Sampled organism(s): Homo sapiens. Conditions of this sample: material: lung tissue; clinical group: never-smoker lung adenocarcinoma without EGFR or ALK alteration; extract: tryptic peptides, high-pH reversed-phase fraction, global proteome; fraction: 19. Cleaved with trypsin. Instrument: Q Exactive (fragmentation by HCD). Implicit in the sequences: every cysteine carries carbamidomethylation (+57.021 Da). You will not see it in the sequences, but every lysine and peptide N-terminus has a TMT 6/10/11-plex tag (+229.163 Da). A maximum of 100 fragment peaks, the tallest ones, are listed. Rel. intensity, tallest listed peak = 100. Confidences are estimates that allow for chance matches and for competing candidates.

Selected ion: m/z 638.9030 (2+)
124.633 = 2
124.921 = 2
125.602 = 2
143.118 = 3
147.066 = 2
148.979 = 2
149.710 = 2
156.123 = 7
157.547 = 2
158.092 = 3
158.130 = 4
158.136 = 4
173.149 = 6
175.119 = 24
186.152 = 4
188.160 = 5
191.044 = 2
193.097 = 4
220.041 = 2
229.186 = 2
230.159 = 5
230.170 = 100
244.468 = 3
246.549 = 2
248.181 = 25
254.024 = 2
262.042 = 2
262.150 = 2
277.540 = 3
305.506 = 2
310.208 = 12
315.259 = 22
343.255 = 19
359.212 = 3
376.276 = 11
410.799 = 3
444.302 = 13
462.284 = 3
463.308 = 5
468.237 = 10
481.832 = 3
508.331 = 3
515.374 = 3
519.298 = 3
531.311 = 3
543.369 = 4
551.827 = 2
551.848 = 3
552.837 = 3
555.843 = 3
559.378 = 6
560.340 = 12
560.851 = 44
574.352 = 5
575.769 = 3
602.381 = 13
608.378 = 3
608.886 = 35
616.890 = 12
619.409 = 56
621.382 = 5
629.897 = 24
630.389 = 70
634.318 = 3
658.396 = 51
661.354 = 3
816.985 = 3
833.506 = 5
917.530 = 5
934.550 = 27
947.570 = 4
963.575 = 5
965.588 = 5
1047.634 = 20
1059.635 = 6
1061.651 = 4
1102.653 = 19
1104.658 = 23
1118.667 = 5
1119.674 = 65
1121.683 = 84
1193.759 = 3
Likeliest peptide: LTVDKSR
Assignment confidence: probable
Next best: none found
Mods: only the fixed ones | Chemical formula: C50[13C]8H103N13[15N]2O16 | Mass error: -0.1 ppm | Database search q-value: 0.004 | Measured neutral mass: 1275.791 Da | Residues whose order the peaks leave open: none
Peak assignments:
* 158.092 = y1-17
* 175.119 = y1
* 230.170 = intact tag
* 262.150 = y2
* 315.259 = a1
* 343.255 = b1
* 359.212 = y4-17(2+)
* 444.302 = b2
* 508.331 = b5(2+)
* 515.374 = a3
* 543.369 = b3
* 551.848 = b6(2+)
* 602.381 = y3-17
* 619.409 = y3
* 629.897 = p-18(2+)
* 630.389 = p-17(2+)
* 658.396 = b4
* 833.506 = y5
* 917.530 = y6-17
* 934.550 = y6